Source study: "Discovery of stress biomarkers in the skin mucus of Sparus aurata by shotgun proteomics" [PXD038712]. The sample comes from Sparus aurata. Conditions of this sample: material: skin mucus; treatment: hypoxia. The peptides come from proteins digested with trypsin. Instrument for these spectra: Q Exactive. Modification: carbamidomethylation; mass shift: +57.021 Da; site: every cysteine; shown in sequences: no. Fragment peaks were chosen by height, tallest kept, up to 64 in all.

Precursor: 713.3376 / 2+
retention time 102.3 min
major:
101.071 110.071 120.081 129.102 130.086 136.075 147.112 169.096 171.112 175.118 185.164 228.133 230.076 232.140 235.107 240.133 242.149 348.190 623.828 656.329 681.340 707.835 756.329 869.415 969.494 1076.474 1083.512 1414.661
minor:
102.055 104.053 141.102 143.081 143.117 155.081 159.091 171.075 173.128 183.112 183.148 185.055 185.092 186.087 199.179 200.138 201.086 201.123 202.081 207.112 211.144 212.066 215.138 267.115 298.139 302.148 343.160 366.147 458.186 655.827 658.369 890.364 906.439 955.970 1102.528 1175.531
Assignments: imm. F 120.081 | y1-H2O+ 129.102 | y1-NH3+ 130.086 | y1+ 147.112 | a2+ 202.081 | b2-H2O+ 212.066 | b2+ 230.076 | b3+ 343.160 | b4+ 458.186 | y11++ 655.827 | y11++ iso1 656.329 | y6+ 756.329 | y7+ 869.415 | y9+ 1083.512
Peptide matches:
- DNIDVLCNFSTK	99%
PTMs: only the fixed ones | Formula: C60H96N16O22S | Mass error: +0.0 ppm | Share of listed intensity explained: 30% | Bond coverage: 7 of 11 | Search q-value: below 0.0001 | Protein match: NOP2 nucleolar protein homolog (yeast) (NOP2, A0A671WIP9) | Organism: Sparus aurata | Observed mass: 1424.661 Da